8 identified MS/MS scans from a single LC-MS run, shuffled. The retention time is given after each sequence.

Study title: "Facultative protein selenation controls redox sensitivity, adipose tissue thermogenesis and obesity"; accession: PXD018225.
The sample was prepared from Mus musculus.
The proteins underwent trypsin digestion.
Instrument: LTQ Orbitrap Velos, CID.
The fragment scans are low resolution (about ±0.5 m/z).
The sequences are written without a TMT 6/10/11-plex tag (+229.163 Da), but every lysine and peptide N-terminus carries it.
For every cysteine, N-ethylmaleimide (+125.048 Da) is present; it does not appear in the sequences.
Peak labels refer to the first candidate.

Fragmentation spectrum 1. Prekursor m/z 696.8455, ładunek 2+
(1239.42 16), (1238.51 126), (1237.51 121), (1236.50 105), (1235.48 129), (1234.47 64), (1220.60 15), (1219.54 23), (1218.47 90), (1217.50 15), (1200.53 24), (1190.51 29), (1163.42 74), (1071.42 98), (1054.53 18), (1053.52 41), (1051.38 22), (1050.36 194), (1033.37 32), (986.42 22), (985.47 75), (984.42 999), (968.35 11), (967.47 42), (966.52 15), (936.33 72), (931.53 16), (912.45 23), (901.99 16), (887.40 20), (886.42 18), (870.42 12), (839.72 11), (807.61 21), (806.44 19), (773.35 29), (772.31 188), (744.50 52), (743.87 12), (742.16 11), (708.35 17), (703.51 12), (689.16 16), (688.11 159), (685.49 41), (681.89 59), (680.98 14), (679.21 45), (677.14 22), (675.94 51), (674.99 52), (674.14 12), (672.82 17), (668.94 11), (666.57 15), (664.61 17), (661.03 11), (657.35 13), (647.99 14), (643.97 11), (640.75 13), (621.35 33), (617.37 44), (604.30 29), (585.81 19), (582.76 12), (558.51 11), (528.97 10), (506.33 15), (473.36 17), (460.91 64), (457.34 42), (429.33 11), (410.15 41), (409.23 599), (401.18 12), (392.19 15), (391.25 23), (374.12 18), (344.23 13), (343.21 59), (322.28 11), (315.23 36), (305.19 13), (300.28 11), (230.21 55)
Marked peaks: y3 at 409.23, y5 at 621.35, y7 at 936.33, y8 at 1050.36, b1 at 343.21, b2 at 457.34, b4 at 772.31, b6 at 984.42, b7 at 1071.42, b8 at 1218.47, y3-H2O at 391.25, y5-NH3 at 604.30, y8-NH3 at 1033.37, b6-NH3 at 967.47, b7-H2O at 1053.52, b8-H2O at 1200.53, a1 at 315.23, a8 at 1190.51, prec-H2O²⁺ at 688.11, y3 isotope at 410.15, b4 isotope at 773.35, b6-NH3 isotope at 968.35, b6 isotope at 985.47, y8 isotope at 1051.38, b7-H2O isotope at 1054.53, b8 isotope at 1219.54
Candidate: LNCSPDSFR 0.99
Eluted at 38.1 min

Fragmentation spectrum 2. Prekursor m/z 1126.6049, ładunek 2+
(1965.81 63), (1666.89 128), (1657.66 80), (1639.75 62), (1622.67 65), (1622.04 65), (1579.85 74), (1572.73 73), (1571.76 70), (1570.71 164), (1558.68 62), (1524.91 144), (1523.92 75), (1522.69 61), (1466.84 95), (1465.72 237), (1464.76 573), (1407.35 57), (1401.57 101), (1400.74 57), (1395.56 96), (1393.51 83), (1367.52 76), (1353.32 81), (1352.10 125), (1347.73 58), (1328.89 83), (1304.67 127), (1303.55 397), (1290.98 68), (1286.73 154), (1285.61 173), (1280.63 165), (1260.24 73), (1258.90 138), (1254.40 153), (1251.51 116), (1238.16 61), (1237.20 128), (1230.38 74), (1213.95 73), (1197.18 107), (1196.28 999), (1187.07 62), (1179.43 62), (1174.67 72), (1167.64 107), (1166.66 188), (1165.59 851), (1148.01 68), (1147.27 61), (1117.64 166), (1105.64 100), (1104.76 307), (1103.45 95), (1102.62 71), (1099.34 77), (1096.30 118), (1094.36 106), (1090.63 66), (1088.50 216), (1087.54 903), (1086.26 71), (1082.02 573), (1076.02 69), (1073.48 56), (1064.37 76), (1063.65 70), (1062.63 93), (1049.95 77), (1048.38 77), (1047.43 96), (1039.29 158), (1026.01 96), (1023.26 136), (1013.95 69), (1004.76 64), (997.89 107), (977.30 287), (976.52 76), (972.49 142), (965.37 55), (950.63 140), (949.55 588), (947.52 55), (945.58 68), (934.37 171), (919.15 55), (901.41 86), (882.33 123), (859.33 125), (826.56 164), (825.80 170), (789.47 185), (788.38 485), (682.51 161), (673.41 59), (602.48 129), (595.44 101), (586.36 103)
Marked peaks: y5 at 595.44, y6 at 682.51, y9 at 949.55, y11 at 1165.59, y12 at 1280.63, y14 at 1464.76, y15 at 1579.85, y16 at 1666.89, b4 at 586.36, b5 at 673.41, b6 at 788.38, b7 at 859.33, b8 at 972.49, b9 at 1087.54, b10 at 1174.67, b11 at 1303.55, b12 at 1400.74, b14 at 1570.71, b15 at 1657.66, b11-H2O at 1285.61, b15-H2O at 1639.75, prec-H2O²⁺ at 1117.64, b6 isotope at 789.47, y9 isotope at 950.63, b9 isotope at 1088.50, y11 isotope at 1166.66, b11-H2O isotope at 1286.73, b11 isotope at 1304.67, y14 isotope at 1465.72, b14 isotope at 1571.76
Candidate: GLGESDALDSEPAVSPLLPR 0.99
Eluted at 81.3 min

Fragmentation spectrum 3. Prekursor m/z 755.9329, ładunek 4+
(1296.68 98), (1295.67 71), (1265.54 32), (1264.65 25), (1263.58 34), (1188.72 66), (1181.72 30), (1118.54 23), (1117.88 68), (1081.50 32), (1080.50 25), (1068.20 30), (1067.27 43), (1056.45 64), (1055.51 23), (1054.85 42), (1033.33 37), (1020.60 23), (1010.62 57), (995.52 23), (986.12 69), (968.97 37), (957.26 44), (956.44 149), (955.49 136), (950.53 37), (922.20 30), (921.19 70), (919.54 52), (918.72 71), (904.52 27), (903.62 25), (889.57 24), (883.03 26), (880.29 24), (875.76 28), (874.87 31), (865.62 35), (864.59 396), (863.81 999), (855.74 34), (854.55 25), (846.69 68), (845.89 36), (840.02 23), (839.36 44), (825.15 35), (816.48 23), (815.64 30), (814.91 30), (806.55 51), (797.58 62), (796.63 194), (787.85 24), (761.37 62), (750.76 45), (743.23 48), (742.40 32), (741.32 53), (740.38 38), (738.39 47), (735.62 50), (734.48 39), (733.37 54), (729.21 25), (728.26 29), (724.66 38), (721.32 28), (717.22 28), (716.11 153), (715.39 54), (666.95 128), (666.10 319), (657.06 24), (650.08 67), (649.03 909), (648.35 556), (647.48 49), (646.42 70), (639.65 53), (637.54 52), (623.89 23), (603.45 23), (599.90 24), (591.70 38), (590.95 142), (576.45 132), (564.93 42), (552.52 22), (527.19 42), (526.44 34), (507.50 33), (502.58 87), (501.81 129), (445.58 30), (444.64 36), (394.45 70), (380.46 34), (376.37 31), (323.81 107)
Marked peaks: y1 at 376.37, y3 at 646.42, y3²⁺ at 323.81, y11²⁺ at 666.10, y15²⁺ at 863.81, y15³⁺ at 576.45, b6²⁺ at 590.95, b7 at 1295.67, b7²⁺ at 648.35, b10²⁺ at 796.63
Candidate: KTVTYEDPQAVGGLASALDNRK 0.99
Eluted at 53.2 min

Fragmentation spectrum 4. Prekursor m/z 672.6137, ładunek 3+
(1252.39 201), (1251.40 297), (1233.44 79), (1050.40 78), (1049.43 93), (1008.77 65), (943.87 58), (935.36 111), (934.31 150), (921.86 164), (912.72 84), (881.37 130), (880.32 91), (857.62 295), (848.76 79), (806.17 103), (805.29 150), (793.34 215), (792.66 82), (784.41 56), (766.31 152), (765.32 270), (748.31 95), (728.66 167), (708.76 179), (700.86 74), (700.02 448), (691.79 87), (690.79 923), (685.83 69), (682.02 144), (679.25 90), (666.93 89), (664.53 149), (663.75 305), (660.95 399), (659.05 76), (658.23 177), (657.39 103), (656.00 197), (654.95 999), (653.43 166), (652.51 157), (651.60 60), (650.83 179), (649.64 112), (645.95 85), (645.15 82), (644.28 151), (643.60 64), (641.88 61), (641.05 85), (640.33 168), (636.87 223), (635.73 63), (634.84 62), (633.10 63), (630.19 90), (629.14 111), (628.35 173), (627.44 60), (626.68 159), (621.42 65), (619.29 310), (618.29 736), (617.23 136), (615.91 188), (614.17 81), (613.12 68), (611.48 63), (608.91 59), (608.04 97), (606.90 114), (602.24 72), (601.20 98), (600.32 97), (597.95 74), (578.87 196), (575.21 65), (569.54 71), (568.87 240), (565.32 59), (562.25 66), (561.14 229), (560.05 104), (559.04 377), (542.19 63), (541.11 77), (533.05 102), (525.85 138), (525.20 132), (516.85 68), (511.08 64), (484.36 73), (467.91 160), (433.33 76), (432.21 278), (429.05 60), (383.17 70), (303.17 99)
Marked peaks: y2 at 303.17, y5 at 618.29, y6 at 765.32, y6²⁺ at 383.17, y7 at 880.32, y8²⁺ at 484.36, y11²⁺ at 663.75, b5 at 805.29, b6 at 934.31, b7 at 1049.43, b7²⁺ at 525.20, b8²⁺ at 568.87, b9 at 1251.40, b9²⁺ at 626.68, b10²⁺ at 700.02, y5-NH3 at 601.20, y6-NH3 at 748.31, y11-H2O²⁺ at 654.95, b9-H2O at 1233.44, b9-H2O²⁺ at 617.23, b10-H2O²⁺ at 690.79, y3 or b2 at 432.21, y4 or b3 at 561.14, y13²⁺ or b12²⁺ at 792.66, prec-H2O³⁺ at 666.93, y5 isotope at 619.29, y6 isotope at 766.31, b6 isotope at 935.36, b7 isotope at 1050.40, b9 isotope at 1252.39
Candidate: SDEEDEDSDFGEEQR 0.99
Eluted at 12.1 min

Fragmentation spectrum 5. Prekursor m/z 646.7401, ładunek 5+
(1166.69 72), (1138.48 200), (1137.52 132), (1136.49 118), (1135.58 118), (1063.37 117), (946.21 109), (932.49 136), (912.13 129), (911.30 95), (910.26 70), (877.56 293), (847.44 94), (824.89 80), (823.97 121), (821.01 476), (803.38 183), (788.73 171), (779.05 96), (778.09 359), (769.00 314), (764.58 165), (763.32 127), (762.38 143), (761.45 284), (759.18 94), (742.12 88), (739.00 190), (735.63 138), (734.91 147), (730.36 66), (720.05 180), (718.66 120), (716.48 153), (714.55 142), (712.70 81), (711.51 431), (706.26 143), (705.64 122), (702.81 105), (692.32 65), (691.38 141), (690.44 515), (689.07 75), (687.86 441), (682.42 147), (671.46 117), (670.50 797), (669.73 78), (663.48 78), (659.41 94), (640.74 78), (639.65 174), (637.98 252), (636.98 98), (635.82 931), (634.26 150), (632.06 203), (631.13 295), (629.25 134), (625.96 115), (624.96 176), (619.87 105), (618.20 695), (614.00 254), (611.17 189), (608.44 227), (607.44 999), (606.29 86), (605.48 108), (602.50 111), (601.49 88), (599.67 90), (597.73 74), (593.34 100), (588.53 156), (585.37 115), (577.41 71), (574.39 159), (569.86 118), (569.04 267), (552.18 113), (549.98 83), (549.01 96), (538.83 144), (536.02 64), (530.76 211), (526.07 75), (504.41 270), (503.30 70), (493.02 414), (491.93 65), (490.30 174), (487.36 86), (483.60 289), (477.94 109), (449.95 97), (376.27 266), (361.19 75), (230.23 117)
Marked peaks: y1 at 376.27, y2 at 504.41, y3 at 690.44, y4 at 761.45, y12²⁺ at 821.01, y13²⁺ at 877.56, y14²⁺ at 946.21, b4²⁺ at 491.93, b5²⁺ at 549.01, b7²⁺ at 670.50, b8²⁺ at 739.00, b11³⁺ at 607.44, b13³⁺ at 687.86, b14³⁺ at 711.51, b16²⁺ at 1166.69, b16³⁺ at 778.09, y2-NH3 at 487.36, y3 isotope at 691.38, y4 isotope at 762.38
Candidate: HKEENNEHLDDLQAAEHAWQK 0.99
Eluted at 28.5 min

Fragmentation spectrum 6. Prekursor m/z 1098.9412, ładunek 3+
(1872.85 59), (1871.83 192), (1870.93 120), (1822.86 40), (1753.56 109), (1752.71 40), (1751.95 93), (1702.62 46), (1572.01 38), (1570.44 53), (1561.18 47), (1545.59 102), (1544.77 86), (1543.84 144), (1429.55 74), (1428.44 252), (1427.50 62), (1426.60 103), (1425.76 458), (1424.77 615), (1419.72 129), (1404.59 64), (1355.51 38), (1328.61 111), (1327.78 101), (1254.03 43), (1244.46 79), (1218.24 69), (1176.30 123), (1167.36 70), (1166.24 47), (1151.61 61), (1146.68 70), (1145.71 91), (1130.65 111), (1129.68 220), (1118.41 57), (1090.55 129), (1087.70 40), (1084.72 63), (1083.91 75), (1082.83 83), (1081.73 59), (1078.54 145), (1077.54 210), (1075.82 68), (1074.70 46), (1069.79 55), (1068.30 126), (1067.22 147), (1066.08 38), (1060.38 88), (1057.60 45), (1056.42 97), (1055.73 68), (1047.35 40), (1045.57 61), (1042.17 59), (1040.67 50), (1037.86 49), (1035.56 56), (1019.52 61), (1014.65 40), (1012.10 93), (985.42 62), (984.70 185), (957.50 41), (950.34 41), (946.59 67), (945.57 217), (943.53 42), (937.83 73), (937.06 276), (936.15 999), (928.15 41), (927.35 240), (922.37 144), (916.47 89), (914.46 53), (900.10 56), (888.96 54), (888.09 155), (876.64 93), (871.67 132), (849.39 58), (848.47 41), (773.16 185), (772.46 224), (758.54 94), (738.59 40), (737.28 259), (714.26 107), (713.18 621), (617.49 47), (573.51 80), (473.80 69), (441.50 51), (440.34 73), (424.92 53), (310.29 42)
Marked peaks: y4 at 440.34, y8 at 848.47, y8²⁺ at 424.92, y9 at 945.57, y11 at 1129.68, y13 at 1327.78, y14 at 1424.77, y14²⁺ at 713.18, y17 at 1751.95, y17²⁺ at 876.64, y18 at 1822.86, y21²⁺ at 1075.82, b6 at 1145.71, b6²⁺ at 573.51, b9²⁺ at 737.28, b10 at 1543.84, b10²⁺ at 772.46, b12²⁺ at 871.67, b13 at 1870.93, b13²⁺ at 936.15, b14²⁺ at 984.70, b23²⁺ at 1428.44, y10-H2O at 1014.65, b23-NH3²⁺ or b23-H2O²⁺ at 1419.72, y9 isotope at 946.59, y11 isotope at 1130.65, b6 isotope at 1146.68, y14 isotope at 1425.76, b10 isotope at 1544.77
Candidate: EQTTVKPTEAPTEPPTPSPPPTIPPAR 0.99
Eluted at 47.3 min

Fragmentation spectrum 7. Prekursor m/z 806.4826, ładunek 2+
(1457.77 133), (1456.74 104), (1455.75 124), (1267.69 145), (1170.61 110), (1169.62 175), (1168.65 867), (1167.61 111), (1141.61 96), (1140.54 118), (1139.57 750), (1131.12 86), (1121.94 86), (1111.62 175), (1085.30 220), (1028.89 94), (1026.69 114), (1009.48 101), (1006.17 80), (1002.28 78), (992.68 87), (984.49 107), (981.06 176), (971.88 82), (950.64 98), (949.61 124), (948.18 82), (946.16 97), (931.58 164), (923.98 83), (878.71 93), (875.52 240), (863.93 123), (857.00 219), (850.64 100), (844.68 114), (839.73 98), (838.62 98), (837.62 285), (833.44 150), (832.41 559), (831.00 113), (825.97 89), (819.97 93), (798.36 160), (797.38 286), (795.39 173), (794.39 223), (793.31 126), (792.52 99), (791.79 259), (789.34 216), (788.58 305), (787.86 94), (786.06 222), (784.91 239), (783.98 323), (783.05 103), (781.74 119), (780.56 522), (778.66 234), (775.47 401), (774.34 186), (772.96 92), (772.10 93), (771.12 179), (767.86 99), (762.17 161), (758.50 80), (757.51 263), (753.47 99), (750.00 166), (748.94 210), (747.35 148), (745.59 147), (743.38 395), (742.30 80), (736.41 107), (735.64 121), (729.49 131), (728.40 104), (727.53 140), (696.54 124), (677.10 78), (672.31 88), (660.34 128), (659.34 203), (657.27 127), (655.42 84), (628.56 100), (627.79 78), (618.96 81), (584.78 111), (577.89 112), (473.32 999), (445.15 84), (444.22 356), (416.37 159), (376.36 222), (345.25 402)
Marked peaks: y1 at 376.36, y2 at 473.32, y5 at 780.56, y6 at 837.62, y7 at 984.49, y9 at 1168.65, y10 at 1267.69, b1 at 345.25, b2 at 444.22, b4 at 628.56, b5 at 775.47, b6 at 832.41, b8 at 1026.69, b9 at 1139.57, b5-H2O at 757.51, a2 at 416.37, prec-H2O²⁺ at 797.38, b2 isotope at 445.15, b5-H2O isotope at 758.50, y5 isotope at 781.74, b6 isotope at 833.44, y6 isotope at 838.62, b9 isotope at 1140.54, y9 isotope at 1169.62
Candidate: DVPSFGPPIPK 0.99
Eluted at 65.3 min

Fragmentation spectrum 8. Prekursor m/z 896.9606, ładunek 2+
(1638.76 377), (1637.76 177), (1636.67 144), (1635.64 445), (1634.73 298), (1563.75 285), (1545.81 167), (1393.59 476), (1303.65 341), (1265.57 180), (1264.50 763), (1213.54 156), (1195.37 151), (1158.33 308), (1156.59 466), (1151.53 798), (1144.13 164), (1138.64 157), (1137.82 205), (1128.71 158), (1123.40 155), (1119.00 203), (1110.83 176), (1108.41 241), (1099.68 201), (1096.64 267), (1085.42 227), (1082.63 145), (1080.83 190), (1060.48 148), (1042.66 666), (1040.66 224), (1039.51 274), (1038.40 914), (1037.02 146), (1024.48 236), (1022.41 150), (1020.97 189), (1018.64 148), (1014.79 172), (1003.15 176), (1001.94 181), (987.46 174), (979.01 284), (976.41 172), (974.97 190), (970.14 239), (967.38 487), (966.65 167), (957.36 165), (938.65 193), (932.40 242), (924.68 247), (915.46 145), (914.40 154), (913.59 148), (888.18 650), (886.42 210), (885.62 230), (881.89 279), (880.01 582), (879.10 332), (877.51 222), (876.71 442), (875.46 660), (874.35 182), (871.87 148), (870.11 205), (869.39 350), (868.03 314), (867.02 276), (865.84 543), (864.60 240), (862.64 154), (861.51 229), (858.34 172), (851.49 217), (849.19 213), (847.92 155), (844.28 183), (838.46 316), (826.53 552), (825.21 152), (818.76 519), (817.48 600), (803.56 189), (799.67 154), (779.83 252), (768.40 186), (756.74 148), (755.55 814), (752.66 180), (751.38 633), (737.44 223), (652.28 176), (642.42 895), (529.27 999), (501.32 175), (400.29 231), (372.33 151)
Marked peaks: y5 at 751.38, y7 at 967.38, y8 at 1038.40, y9 at 1151.53, y10 at 1264.50, y11 at 1393.59, b2 at 400.29, b3 at 529.27, b4 at 642.42, b5 at 755.55, b6 at 826.53, b7 at 913.59, b8 at 1042.66, b9 at 1156.59, b10 at 1303.65, b5-H2O at 737.44, b8-H2O at 1024.48, a2 at 372.33, a3 at 501.32, prec-H2O²⁺ at 888.18, b5 isotope at 756.74, y8 isotope at 1039.51, y10 isotope at 1265.57
Candidate: GLELIASENFCSR 0.99
Eluted at 92.3 min